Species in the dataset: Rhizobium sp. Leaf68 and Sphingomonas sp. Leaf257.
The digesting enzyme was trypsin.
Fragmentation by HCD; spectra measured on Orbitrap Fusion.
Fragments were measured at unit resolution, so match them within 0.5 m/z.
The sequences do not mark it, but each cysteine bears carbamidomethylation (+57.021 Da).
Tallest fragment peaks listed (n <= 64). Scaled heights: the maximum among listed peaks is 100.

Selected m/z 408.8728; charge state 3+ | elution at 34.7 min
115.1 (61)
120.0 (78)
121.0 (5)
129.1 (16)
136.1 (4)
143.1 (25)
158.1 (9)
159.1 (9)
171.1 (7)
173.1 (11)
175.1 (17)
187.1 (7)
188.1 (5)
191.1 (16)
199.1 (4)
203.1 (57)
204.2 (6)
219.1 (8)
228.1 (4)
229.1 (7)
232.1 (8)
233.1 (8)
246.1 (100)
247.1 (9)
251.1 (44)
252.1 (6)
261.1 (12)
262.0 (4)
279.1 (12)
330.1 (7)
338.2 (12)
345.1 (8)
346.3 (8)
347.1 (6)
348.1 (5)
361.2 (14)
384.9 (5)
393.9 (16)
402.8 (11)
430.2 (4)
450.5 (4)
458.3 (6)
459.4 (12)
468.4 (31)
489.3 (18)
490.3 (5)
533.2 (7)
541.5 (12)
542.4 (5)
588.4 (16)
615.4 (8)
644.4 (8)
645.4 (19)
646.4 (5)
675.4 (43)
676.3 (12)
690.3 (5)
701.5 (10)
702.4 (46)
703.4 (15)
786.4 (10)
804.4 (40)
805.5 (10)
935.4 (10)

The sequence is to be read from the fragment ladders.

The precursor ion at m/z 408.8728 carries charge 3+, so its neutral mass is 1223.597 Da.

Starting from water plus a proton (19.018), the y series reads from the C-terminus:
y1 175.1: +156.1 = R
y2 246.1: +71.0 = A
y3 361.2: +115.1 = D
y4 489.3: +128.1 = K/Q
y5 588.4: +99.1 = V
y6 675.4: +87.0 = S
y7 804.4: +129.0 = E
y8 935.4: +131.0 = M
End of the y ladder to MH+: 289.2 = a gap that may be C(+57.02) + E (this step gives no order)

That gives [289.2]MESV(K/Q)DAR; these steps do not settle the rest.

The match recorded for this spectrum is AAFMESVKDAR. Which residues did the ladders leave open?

AAF weighs 289.143, for the gap of 289.2.
The peptide's calculated mass is 1223.597 Da.

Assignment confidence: high, 99%
Fragment assignments: 115.1: a2 | 120.0: imm. F | 143.1: b2 | 158.1: y1-NH3 | 175.1: y1 | 228.1: y2-H2O | 229.1: y2-NH3 | 246.1: y2 | 338.2: y6(2+) | 361.2: y3 | 393.9: y7-H2O(2+) | 402.8: y7(2+) | 459.4: y8-H2O(2+) | 468.4: y8(2+) | 489.3: y4 | 588.4: y5 | 675.4: y6 | 676.3: y6+i | 786.4: y7-H2O | 804.4: y7 | 805.5: y7+i | 935.4: y8